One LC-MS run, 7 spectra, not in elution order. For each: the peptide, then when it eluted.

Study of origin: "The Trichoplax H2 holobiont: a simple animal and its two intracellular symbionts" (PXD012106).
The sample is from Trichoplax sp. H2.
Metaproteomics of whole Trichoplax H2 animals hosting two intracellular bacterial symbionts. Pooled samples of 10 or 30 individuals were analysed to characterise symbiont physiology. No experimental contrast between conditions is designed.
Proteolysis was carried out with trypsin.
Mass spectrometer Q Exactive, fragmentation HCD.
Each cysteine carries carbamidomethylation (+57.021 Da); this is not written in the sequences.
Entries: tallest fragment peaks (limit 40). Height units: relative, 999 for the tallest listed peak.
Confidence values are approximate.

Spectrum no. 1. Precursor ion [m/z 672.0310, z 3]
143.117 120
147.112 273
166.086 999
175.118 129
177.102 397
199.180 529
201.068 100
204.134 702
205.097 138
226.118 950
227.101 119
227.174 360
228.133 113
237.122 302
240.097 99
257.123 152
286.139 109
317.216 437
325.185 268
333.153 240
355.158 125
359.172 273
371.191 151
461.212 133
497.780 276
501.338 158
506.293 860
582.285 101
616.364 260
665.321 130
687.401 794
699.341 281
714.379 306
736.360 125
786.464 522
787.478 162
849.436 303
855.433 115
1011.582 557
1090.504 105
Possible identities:
  LLEMNLMSAPQVADAILGK [confident, 99%]
Annotated peaks: int PQ (226.118), y(10)++ (506.293), y(7) (687.401), y(2) (204.134), y(10) (1011.582), a(2) (199.180), y(8) (786.464), y(3) (317.216), b(2) (227.174), b(6) (714.379), y(10)-NH3++ (497.780), int MNL (359.172), y(1) (147.112), int PQV (325.185), y(6) (616.364), y(5) (501.338), int ADAI (371.191), int NL (228.133), int VAD (286.139), int PQVADA (582.285)
Recorded at 399.9 min

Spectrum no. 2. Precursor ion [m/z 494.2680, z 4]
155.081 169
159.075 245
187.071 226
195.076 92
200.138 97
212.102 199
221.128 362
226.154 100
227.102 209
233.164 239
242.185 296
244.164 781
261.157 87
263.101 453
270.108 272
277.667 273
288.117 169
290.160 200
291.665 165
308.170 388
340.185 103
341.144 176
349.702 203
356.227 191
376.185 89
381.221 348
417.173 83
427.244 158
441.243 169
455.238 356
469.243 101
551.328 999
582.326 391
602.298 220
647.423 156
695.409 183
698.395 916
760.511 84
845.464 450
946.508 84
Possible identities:
  LKNPELFDATFFGIHPK [confident, 99%]
Annotated peaks: y(5) (551.328), y(6) (698.395), y(2) (244.164), int FD (263.101), y(7) (845.464), b(5) (582.326), int GIH (308.170), int FGIH (455.238), y(3) (381.221), b(2) (242.185), int DAT-H2O (270.108), int DA-CO (159.075), int LF-CO (233.164), int DA (187.071), int PE (227.102), y(6)++ (349.702), int NP (212.102), b(3) (356.227), b(6) (695.409), int NPE (341.144), int DAT (288.117), b(5)++ (291.665), int PEL (340.185), y(2)-H2O (226.154), int LFD (376.185), int LF (261.157), y(8) (946.508)
Recorded at 388.3 min

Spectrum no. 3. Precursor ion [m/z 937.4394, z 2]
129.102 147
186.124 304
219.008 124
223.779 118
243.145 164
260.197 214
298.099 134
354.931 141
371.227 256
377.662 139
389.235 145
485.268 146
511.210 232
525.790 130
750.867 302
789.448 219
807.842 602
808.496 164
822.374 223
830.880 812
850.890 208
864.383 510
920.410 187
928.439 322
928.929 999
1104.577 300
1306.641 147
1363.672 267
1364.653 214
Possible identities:
  NVCHGSDSVESANKEIK [confident, 99%]
Annotated peaks: prec-NH3++ (928.929), y(15)++ (830.880), b(15)++ (807.842), b(16)++ (864.383), prec-H2O++ (928.439), a(2) (186.124), y(14)++ (750.867), y(10) (1104.577), y(13) (1363.672), y(3)-H2O (371.227), b(4) (511.210), y(15)-NH3++ (822.374), y(7) (789.448), y(2) (260.197), int NK (243.145), y(1)-H2O (129.102), y(12) (1306.641), int NKEI (485.268), y(3) (389.235), int CH (298.099)
Recorded at 45.5 min

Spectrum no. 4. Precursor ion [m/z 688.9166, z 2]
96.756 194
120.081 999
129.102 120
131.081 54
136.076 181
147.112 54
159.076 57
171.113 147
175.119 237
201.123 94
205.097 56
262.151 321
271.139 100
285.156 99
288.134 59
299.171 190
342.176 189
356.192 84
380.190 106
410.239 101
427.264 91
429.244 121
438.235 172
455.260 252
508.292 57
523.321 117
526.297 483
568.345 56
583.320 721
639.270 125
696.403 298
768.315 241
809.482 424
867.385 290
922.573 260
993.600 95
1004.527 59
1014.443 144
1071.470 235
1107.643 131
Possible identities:
  IGVNAILLGPPGAGK [confident, 99%]
Annotated peaks: y(7) (583.320), y(6) (526.297), y(9) (809.482), y(8) (696.403), y(10) (922.573), b(5) (455.260), int NAI (299.171), int GVNA (342.176), b(5)-NH3 (438.235), b(2) (171.113), y(12) (1107.643), y(5) (429.244), y(1)-H2O (129.102), int PPGAG (380.190), int GVN (271.139), int VNA (285.156), y(11) (993.600), a(5) (427.264), b(6) (568.345), y(1) (147.112)
Another precursor seems to contribute: GTFGFVEFDDSR, 2+, precursor 688.81. Ions: b(2) (159.076), y(1) (175.119), y(2) (262.151), y(5) (639.270), y(6) (768.315), y(7) (867.385), y(9) (1071.470)
Recorded at 245.9 min

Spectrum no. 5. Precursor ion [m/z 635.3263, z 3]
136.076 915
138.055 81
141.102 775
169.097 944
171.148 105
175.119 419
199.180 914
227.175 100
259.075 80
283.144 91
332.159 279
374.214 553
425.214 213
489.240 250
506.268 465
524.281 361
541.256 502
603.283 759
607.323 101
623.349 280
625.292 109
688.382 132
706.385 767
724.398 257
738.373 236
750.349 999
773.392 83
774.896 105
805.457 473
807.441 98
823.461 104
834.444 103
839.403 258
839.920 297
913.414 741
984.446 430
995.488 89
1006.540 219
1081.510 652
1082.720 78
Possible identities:
  VTHSVVTVPAYFNDAQR [confident, 99%]
Annotated peaks: y(6) (750.349), int PA (169.097), Y immonium (136.076), int PA-CO (141.102), b(7)-H2O (706.385), y(5) (603.283), y(7) (913.414), y(9) (1081.510), y(3) (374.214), y(9)++ (541.256), b(8)-H2O (805.457), b(5)-H2O (506.268), y(8) (984.446), y(1) (175.119), b(5) (524.281), b(6) (623.349), int PAY (332.159), b(7) (724.398), y(4) (489.240), b(4) (425.214), y(14)-H2O++ (774.896), b(8) (823.461)
Recorded at 177.4 min

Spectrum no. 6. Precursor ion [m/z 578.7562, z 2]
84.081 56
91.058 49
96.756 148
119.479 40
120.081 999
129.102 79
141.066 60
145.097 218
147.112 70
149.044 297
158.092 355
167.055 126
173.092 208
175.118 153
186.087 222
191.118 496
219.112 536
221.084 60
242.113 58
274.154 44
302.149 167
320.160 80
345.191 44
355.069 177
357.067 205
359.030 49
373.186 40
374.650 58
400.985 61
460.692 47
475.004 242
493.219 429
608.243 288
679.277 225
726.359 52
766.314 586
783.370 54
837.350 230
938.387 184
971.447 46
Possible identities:
  FATASADGTCR [confident, 99%]
Annotated peaks: F immonium (120.081), y(7) (766.314), b(2) (219.112), a(2) (191.118), y(4) (493.219), y(1)-NH3 (158.092), y(5) (608.243), y(8) (837.350), y(6) (679.277), int AT-CO (145.097), int AT (173.092), y(9) (938.387), b(3)-H2O (302.149), y(1) (175.118), b(3) (320.160), y(7)-H2O++ (374.650), y(9)-H2O++ (460.692), b(4)-H2O (373.186)
Recorded at 51.3 min

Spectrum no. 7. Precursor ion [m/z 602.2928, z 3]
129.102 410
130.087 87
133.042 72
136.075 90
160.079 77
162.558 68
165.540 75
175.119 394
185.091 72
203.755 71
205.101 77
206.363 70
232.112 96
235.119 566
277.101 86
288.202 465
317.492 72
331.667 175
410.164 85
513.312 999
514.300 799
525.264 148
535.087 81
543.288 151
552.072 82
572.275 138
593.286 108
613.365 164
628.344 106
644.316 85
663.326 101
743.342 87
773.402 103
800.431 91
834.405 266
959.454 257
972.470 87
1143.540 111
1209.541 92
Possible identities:
  HPSKPDPSGECVPEIR [confident, 99%]
Annotated peaks: y(4) (514.300), b(2) (235.119), y(2) (288.202), y(1) (175.119), y(15)++ (834.405), y(8) (959.454), b(6)++ (331.667), y(5) (613.365), int PSKPD (525.264), y(10)++ (572.275), y(10) (1143.540), y(6) (773.402), b(6)-H2O (644.316), int PS (185.091), C(cam) immonium (133.042)
Recorded at 78.8 min